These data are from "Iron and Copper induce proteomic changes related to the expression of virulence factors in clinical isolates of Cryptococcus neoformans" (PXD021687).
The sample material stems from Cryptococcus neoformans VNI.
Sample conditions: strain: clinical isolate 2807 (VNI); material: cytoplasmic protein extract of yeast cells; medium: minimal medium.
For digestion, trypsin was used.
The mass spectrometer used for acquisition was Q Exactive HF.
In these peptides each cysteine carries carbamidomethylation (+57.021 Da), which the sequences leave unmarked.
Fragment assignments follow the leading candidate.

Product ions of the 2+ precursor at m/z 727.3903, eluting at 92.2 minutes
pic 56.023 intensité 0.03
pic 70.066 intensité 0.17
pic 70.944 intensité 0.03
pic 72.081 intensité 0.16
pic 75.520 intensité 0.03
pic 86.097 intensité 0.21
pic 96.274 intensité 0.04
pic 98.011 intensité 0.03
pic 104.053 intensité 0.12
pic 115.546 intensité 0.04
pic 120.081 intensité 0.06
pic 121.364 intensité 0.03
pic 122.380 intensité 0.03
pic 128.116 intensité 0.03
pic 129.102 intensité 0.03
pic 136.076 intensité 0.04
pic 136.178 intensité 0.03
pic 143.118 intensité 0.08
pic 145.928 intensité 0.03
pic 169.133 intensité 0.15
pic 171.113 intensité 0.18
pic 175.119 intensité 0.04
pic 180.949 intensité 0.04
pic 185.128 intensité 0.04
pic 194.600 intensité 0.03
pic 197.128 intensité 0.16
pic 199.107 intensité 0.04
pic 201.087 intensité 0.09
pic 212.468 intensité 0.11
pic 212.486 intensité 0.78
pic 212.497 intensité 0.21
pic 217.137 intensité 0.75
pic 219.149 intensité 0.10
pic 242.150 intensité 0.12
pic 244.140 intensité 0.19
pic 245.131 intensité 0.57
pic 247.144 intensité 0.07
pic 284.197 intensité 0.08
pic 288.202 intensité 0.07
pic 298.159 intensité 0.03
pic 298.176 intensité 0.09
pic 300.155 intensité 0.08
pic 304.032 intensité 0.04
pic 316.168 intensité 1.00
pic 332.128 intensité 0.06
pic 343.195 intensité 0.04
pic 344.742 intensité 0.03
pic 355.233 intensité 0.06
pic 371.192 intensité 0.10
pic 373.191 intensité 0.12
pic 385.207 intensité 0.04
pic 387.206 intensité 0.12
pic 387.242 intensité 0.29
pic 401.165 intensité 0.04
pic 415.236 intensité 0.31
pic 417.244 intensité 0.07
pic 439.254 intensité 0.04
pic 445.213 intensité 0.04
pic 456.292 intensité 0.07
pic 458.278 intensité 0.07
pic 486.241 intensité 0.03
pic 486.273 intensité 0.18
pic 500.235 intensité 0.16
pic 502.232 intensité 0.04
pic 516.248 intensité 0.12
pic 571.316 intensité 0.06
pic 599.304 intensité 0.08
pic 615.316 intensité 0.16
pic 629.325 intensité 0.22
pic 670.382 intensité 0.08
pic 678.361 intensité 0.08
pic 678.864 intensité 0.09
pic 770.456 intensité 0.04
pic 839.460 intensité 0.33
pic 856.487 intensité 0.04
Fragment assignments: y1 +R 175.12, y2 +L 288.20, y3 +E 417.24, y5 +PD 629.33, y7 +PI 839.46, b2 +MI 245.13, b3 +A 316.17, b4 +V 415.24, b5 +A 486.27, b6 +E 615.32, b3-H2O 298.16, a2 217.14, a4 387.24, a5 458.28, internal-AV-CO 143.12, internal-AV 171.11, internal-IA 185.13, internal-AE 201.09, internal-AVA 242.15, internal-IAV 284.20, internal-VAE 300.16, internal-IAVA 355.23, internal-AVAE 371.19, imm. P 70.07, imm. V 72.08, imm. L/I 86.10, imm. M 104.05
Leading candidate: MIAVAEPIPDELR
Confidence: near certain
Elemental formula: C64H108N16O20S | Error: +1.0 ppm | Intensity explained: 59% | Cleavages seen: 9 of 12 | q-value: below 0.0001 | Protein match: Trehalose synthase (CNAG_03113, J9VPC4) | Location: 110-122 | Species: Cryptococcus neoformans | Precursor neutral mass: 1452.766 Da